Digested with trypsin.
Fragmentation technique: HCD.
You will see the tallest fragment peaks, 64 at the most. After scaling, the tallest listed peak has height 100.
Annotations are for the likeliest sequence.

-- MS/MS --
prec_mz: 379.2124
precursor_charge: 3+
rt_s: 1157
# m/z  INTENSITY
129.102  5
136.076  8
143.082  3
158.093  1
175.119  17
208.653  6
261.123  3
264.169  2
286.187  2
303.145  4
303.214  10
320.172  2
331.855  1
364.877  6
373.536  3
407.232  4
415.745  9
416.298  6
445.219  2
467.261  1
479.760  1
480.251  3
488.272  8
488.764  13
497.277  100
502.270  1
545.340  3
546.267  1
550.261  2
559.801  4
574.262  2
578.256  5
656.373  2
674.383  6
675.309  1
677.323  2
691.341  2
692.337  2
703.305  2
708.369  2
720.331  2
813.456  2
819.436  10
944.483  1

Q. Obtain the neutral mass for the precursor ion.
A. 1134.615 Da, i.e. (m/z − 1.00728) × 3.

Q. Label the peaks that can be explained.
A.
136.076  Y immonium
143.082  b1
158.093  y1-NH3
175.119  y1
208.653  y3++
264.169  y4-H2O++
286.187  y2-NH3
303.214  y2
320.172  int YR
331.855  y7+++
373.536  precursor-NH3+++
407.232  y6-NH3++
415.745  y6++
416.298  y3
445.219  b3-NH3
488.272  y7-H2O++
488.764  y7-NH3++
497.277  y7++
545.340  y4
574.262  b4-NH3
578.256  int YREE
656.373  y5-H2O
674.383  y5
692.337  a5
703.305  b5-NH3
720.331  b5
813.456  y6-NH3
944.483  b7-NH3

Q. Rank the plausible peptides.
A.
1) [+43.0058]-VYREELKR - secure, 99%